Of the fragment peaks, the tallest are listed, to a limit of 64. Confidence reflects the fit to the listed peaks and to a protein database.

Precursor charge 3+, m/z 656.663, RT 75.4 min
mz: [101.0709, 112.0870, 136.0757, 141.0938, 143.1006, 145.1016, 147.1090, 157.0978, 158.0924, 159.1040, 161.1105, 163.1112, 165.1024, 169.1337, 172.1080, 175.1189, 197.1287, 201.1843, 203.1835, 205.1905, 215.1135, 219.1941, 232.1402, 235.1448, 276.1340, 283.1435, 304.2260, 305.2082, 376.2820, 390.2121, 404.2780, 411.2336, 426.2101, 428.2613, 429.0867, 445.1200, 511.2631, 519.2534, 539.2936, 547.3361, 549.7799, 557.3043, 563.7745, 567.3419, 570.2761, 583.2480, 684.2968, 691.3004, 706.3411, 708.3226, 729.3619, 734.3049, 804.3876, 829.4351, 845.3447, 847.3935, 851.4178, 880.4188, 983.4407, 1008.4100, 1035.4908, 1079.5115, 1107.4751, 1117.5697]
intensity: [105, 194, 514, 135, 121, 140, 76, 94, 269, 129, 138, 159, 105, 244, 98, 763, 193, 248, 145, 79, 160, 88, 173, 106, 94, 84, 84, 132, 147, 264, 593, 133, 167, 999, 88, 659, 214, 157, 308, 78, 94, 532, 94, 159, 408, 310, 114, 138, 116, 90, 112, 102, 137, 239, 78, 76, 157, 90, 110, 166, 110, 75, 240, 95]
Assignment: (+304.21)-VYFDFQIGDEPVGR with a sodium ion in place of a proton (+21.982 Da); the site is not settled
Chance of being right: 90%
Protein match: Peptidyl-prolyl cis-trans isomerase B (Ppib, P24368); Protein positions: 46-59; Observed mass: 1966.967 Da
Peaks accounted for:
mz,ion
175.1189,y1+ +R
232.1402,y2+ +G
428.2613,y4+ +PV
557.3043,y5+ +E
729.3619,y7+ +GD
1117.5697,y10+ +FQI
404.2780,b1+ +(+304.21)-V
567.3419,b2+ +Y
851.4178,b4+ +FD(+21.98)
158.0924,y1-NH3+
215.1135,y2-NH3+
411.2336,y4-NH3+
539.2936,y5-H2O+
376.2820,a1+
157.0978,internal VG
169.1337,internal PV-CO
197.1287,internal PV
276.1340,internal FQ
101.0709,Q immonium
112.0870,R-NH3 immonium
136.0757,Y immonium
305.2082,tag ion

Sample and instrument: The sample derives from Rattus rattus. enzyme=trypsin. Instrument: LTQ Orbitrap Velos, HCD.